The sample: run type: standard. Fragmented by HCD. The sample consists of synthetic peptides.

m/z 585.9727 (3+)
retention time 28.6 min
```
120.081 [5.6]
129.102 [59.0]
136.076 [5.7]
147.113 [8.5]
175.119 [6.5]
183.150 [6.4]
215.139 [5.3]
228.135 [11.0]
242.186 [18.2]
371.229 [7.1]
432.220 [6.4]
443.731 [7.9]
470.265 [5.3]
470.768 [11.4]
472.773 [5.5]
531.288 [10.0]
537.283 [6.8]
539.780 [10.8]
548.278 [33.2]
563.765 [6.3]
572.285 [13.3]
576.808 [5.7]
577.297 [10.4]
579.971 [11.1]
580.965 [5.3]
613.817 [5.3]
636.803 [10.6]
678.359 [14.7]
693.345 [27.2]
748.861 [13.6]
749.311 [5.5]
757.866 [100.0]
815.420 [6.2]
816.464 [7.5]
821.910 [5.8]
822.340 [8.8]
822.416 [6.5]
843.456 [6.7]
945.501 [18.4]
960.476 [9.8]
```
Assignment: LKELEQEAHFVAGER
Chance of being right: 0.99
PTMs: none; Elemental formula: C77H122N22O25; Monoisotopic mass: 1754.8951 Da; Backbone bonds with an ion: 11 of 14; Observed mass: 1754.896 Da; Order not fixed by the main ion series: Q6-E7, A12-E14
Fragment assignments:
- imm F, 120.081
- y1, 175.119
- VAG internal, 228.135
- b2, 242.186
- b3, 371.229
- y4, 432.220
- y8++, 443.731
- y5, 531.288
- b9++, 539.780
- y14+++, 548.278
- y10-NH3++, 563.765
- y10++, 572.285
- precursor-H2O+++, 579.971
- y11++, 636.803
- y6, 678.359
- y12++, 693.345
- y13-H2O++, 748.861
- y13++, 757.866
- y7, 815.420
- y14++, 821.910
- y14++ isotope, 822.416